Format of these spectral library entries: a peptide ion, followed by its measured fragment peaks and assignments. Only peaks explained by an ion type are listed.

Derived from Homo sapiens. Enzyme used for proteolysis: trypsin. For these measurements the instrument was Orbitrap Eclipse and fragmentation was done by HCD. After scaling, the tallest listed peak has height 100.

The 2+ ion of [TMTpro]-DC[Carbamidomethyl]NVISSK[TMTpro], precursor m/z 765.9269
305.214:59%[tag ion] 420.241:57%[b1+] 451.320:62%[y1+]
538.352:47%[y2+] 580.271:15%[b2+] 625.384:86%[y3+]
666.321:22%[a3+] 694.315:99%[b3+] 738.468:44%[y4+]
793.383:100%[b4+] 906.466:84%[b5+] 951.574:12%[y6+]
975.485:25%[b6-H2O+] 993.499:22%[b6+] 1111.612:17%[y7+]
Estimated confidence: near certain, 99%